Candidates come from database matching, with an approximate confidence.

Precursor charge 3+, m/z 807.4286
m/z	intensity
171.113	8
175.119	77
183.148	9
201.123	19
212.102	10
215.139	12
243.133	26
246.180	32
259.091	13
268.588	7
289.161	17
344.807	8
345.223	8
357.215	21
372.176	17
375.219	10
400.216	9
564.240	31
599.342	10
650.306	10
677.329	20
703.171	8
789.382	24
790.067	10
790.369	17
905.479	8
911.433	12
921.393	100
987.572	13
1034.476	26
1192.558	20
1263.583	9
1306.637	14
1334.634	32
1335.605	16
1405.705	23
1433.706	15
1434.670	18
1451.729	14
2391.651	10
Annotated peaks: y2 at 246.18 | y3 at 375.22 | y8 at 987.57 | b4 at 564.24 | b5 at 677.33 | b7 at 921.39 | b8 at 1034.48 | b10 at 1192.56 | b11 at 1263.58 | b12 at 1334.63 | y3-H2O at 357.22 | int. AV at 171.11 | int. LT at 215.14 | int. IE at 243.13 | int. EE at 259.09 | int. EEI at 372.18
Proposed peptides: {"YREDIEDLTGAAVKEEIIEVK": "almost certain"}
Mods: none
Formula: C106H174N26O38
Monoisotopic mass: 2419.2482 Da
Precursor error: +6.5 ppm
Backbone bonds with an ion: 10 of 20
Protein's organism: Chlamydomonas reinhardtii
Order taken from the database: Y1-D4, E6-D7, T9-G10, K14-I18, V20-K21

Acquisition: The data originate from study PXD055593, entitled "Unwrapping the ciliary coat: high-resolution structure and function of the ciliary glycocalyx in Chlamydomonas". Sample origin: Chlamydomonas reinhardtii. Sample conditions: strain: M32; genotype: wild type; material: isolated cilia. Enzyme: trypsin. Acquisition details: instrument Q Exactive HF, fragmentation HCD.